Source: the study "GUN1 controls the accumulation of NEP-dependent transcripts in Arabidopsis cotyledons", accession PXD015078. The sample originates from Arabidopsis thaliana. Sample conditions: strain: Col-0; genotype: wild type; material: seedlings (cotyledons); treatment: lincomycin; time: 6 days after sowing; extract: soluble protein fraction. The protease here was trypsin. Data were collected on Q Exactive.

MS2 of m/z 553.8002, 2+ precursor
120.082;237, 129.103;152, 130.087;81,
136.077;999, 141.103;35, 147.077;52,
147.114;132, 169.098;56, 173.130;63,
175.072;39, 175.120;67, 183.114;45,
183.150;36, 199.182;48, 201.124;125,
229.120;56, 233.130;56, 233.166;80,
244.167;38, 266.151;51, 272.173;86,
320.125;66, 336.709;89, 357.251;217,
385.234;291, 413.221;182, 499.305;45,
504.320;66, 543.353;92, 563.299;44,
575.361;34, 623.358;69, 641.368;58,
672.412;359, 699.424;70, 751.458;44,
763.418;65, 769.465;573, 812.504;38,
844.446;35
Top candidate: SSYPPAFPLK (firm)
Mods: none
Theoretical neutral mass: 1105.5808 Da
Error: +4.6 ppm
Intensity explained: 76%
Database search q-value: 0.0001
Precursor neutral mass: 1105.586 Da
Stretches of unproven order: P8-L9
Annotation:
* 136.077 = imm(Y)
* 769.465 = y7
* 672.412 = y6
* 385.234 = y7 2+
* 120.082 = imm(F)
* 357.251 = y3
* 413.221 = PPAF internal
* 129.103 = y1-H2O
* 147.114 = y1
* 336.709 = y6 2+
* 130.087 = y1-NH3
* 623.358 = PPAFPL internal
* 320.125 = b3-H2O
* 504.320 = y4
* 169.098 = PA internal
* 147.077 = a2
* 266.151 = PPA internal
* 175.072 = b2
* 141.103 = PA-CO internal
* 575.361 = y5